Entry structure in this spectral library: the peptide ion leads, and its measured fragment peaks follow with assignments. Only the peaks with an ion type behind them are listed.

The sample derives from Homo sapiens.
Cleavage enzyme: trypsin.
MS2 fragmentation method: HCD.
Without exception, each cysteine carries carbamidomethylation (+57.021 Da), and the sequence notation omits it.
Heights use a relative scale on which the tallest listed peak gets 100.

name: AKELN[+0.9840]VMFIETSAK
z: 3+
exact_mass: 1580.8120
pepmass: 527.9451
mz: [934.473, 906.478, 795.426, 787.404, 759.411, 656.366, 648.358, 630.351, 628.371, 535.273, 517.262, 406.230, 324.684, 305.182, 279.116, 261.160, 251.122, 243.134, 233.165, 218.150, 215.139, 200.140, 147.113, 130.087, 129.103, 120.081]
h: [16, 8, 74, 22, 11, 26, 92, 8, 17, 100, 28, 46, 6, 15, 7, 12, 13, 11, 37, 13, 11, 11, 12, 7, 31, 96]
assignment: ["b8", "a8", "y7", "b7", "a7", "b6", "y6", "y6-H2O", "a6", "y5", "y5-H2O", "y4", "y6²⁺", "y3", "int. MF", "int. FI", "int. MF-CO", "int. EL", "int. FI-CO", "y2", "int. EL-CO", "b2", "y1", "y1-NH3", "y1-H2O", "imm. F"]
How sure: confident